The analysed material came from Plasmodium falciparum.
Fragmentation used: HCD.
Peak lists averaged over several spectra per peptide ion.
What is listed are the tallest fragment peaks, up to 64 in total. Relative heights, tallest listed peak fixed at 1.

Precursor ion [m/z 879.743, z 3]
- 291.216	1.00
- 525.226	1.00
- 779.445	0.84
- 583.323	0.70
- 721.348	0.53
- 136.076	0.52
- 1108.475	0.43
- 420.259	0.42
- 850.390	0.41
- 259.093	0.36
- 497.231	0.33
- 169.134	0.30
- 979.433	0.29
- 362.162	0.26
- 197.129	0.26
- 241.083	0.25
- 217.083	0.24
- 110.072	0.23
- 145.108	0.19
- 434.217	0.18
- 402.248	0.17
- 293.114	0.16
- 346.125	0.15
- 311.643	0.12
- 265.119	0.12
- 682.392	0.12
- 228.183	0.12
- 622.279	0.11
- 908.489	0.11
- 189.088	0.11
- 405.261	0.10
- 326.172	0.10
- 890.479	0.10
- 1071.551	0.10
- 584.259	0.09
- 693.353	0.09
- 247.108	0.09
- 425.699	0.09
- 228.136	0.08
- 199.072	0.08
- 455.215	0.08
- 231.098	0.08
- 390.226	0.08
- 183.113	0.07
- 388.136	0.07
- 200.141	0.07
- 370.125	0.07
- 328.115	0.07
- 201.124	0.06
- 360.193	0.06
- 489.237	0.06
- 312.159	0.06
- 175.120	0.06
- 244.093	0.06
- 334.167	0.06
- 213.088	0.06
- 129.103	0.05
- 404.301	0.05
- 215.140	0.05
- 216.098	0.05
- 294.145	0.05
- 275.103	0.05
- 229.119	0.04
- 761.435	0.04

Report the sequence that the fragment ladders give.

The neutral mass of the precursor (m/z 879.743, 3+) is 2636.207 Da.

We read the y series from the C-terminus, starting from water plus a proton (19.018):
y1 291.216: +272.198 = K(+144.10)
y2 420.259: +129.043 = E
y3 583.323: +163.064 = Y
y4 682.392: +99.069 = V
y5 779.445: +97.053 = P
y6 908.489: +129.044 = E
y7 1071.551: +163.062 = Y
From the last y ion to the whole peptide (MH+): 1565.66 = residues not identified by this step

b ladder, read from the N-terminal end, beginning with a proton (1.007):
b2 362.162: +361.155 = a gap (could be C + N, after taking off the terminal +144.10, in either order)
b3 525.226: +163.064 = Y
b4 622.279: +97.053 = P
b5 721.348: +99.069 = V
b6 850.390: +129.042 = E
b7 979.433: +129.043 = E
b8 1108.475: +129.042 = E

From b 1108.475, y 1071.551 and the neutral mass: 458.20 = residues not identified by this step

Reading, N- to C-terminus: (361.155 Da)YPVEEE(458.20 Da)YEPVYEK(itraq4) (unresolved stretches are given as masses).

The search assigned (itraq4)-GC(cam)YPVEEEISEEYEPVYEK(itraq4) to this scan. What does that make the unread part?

- (itraq4)-GC(cam): calculated 361.154, observed 361.155
- ISEE: calculated 458.201, observed 458.20
Calculated mass 2636.208 Da; observed 2636.207 Da.

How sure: 99%
Matched peaks: y1+ (291.22), b3+ (525.23), y5+ (779.45), y3+ (583.32), b5+ (721.35), imm. Y (136.08), b8+ (1108.48), y2+ (420.26), b6+ (850.39), int. EE (259.09), a3+ (497.23), int. PV-CO (169.13), b7+ (979.43), b2+ (362.16), int. PV (197.13), int. EE-H2O (241.08), int. SE (217.08), tag ion (145.11), y2-H2O+ (402.25), int. EY (293.11), int. SEE (346.13), int. EY-CO (265.12), y4+ (682.39), b4+ (622.28), y6+ (908.49), int. SE-CO (189.09), int. PVE (326.17), y6-H2O+ (890.48), y7+ (1071.55), int. PVEEE (584.26), a5+ (693.35), int. SE-H2O (199.07), int. PVEE (455.22), int. EE-CO (231.10), y5++ (390.23), int. IS-H2O (183.11), int. EEE (388.14), int. EEE-H2O (370.13), int. SEE-H2O (328.12), int. IS (201.12), int. YPV (360.19), int. YPVE (489.24), a2+ (334.17), int. EY-H2O (275.10), int. VE (229.12), y5-H2O+ (761.44)